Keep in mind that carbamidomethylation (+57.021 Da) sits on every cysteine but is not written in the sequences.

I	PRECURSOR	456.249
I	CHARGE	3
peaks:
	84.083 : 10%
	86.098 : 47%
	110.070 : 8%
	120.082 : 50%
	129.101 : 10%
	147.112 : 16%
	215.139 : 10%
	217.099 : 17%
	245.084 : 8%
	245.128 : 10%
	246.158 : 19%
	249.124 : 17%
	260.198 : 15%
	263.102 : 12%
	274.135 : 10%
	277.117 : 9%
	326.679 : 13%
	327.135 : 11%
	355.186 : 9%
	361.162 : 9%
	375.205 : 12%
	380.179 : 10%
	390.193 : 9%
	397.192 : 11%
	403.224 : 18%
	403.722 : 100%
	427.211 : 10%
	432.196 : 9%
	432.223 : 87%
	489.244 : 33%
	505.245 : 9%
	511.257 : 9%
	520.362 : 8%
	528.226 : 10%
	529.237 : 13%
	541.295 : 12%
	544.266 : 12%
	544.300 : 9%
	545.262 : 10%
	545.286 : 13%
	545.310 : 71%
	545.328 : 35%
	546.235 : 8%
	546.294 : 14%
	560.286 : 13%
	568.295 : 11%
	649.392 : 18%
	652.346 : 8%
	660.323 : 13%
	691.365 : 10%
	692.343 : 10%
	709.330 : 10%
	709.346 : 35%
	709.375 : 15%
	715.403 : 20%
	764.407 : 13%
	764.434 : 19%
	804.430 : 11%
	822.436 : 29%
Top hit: LPDTPQGLLGEAR, 0.99
Modified residues: none
Formula: C59H99N17O20
Calculated mass: 1365.7252 Da
Bonds covered: 7 of 12
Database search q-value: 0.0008
Organism: Homo sapiens
Precursor neutral mass: 1365.725 Da
Ion assignments: 246.16: y2+, 375.21: y3+, 432.22: y4+, 545.31: y5+, 715.40: y7+, 427.21: b4+, 709.35: b7+, 822.44: b8+, 804.43: b8-H2O+, 86.10: imm(L/I)

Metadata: Sample origin: Homo sapiens. Protease used: trypsin. Measured on TripleTOF 5600.